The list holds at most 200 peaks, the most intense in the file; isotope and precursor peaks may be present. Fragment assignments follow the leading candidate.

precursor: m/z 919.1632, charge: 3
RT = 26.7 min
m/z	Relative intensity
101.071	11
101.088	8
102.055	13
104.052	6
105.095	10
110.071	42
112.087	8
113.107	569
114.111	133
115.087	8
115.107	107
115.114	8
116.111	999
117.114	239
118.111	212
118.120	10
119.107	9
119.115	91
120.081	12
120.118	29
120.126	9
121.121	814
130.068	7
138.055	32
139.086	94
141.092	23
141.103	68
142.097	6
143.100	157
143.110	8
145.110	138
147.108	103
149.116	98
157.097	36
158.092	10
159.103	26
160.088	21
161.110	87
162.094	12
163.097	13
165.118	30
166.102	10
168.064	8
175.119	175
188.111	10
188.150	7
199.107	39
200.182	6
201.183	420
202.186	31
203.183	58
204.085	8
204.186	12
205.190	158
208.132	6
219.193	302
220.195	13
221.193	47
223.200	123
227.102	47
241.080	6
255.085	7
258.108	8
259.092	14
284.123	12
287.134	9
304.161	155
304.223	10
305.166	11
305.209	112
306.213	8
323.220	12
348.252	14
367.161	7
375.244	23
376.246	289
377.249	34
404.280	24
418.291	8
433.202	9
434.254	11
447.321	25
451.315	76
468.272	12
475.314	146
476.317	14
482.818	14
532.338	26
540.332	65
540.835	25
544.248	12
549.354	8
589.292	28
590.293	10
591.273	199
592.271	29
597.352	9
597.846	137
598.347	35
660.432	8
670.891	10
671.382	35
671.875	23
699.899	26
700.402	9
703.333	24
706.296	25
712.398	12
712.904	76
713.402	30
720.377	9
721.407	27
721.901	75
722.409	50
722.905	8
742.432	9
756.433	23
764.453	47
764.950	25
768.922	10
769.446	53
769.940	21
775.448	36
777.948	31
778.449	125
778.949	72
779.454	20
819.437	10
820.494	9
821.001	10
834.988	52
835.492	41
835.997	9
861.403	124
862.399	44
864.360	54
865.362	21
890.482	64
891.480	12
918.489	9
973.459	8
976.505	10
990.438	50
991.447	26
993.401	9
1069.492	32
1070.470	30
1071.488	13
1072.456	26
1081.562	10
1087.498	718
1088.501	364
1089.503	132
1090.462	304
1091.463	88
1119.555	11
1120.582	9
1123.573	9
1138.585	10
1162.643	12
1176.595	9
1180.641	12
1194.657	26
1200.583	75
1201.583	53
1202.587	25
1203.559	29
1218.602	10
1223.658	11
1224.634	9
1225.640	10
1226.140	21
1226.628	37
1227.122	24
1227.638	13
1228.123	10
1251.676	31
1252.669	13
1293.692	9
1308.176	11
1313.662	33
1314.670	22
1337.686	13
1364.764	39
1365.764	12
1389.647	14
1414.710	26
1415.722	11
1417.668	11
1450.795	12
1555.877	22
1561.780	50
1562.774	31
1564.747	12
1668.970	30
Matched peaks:
y1 175.119
y2 304.161
y3 433.202
y5 589.292
y6 703.333
y8 861.403
y9 990.438
y10 1087.498
y10²⁺ 544.248
y11 1200.583
y12 1313.662
y13 1414.710
y14 1561.780
b1 376.246
b2 475.314
b3 532.338
b4²⁺ 482.818
b5²⁺ 540.332
b6²⁺ 597.846
b7²⁺ 671.382
b8²⁺ 721.901
b9 1555.877
b9²⁺ 778.449
b10 1668.970
b10²⁺ 834.988
y1-NH3 158.092
y2-NH3 287.134
y10-H2O 1069.492
y10-NH3 1070.470
b8-H2O²⁺ 712.904
b9-H2O²⁺ 769.446
a1 348.252
a2 447.321
int. VG 157.097
int. PE-CO 199.107
int. PE 227.102
int. EE-H2O 241.080
int. EE 259.092
int. PEG 284.123
int. GK(+304.21)DD 720.377
immonium E 102.055
immonium R-NH3 112.087
whole tag 305.209
tag reporter 113.107
tag reporter 114.111
tag reporter 115.107
tag reporter 115.114
tag reporter 116.111
tag reporter 117.114
tag reporter 118.111
tag reporter 118.120
tag reporter 119.107
tag reporter 119.115
tag reporter 120.118
tag reporter 121.121
y2 M+1 305.166
whole tag M+1 306.213
b1 M+1 377.249
b2 M+1 476.317
b5²⁺ M+1 540.835
y5 M+1 590.293
b6²⁺ M+1 598.347
b8-H2O²⁺ M+1 713.402
b8²⁺ M+1 722.409
b8²⁺ M+2 722.905
b9²⁺ M+1 778.949
b9²⁺ M+2 779.454
b10²⁺ M+1 835.492
b10²⁺ M+2 835.997
y8 M+1 862.399
y9 M+1 991.447
y10 M+1 1088.501
y10 M+2 1089.503
y11 M+1 1201.583
y11 M+2 1202.587
y12 M+1 1314.670
y13 M+1 1415.722
y14 M+1 1562.774
Sequences that fit:
1. (+304.21)-AVGK(+304.21)DDFTLIPEGTNGVEER | 99%
Chemical formula: C106[13C]14H195N31[15N]2O40 | Monoisotopic mass: 2754.4649 Da | Precursor mass error: +1.0 ppm | Bonds covered: 17 of 19

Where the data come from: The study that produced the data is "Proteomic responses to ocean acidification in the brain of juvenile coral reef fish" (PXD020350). The sample was obtained from Acanthochromis polyacanthus. The sample: material: whole brain; time: juvenile, 5 weeks old; extract: protein, tryptic peptides, SCX fractionated; mixed channels: control and elevated CO2 (short-term, long-term, inter-generational) for sensitive and tolerant parental phenotypes. Cleavage enzyme: trypsin. The measurements were made on Q Exactive HF.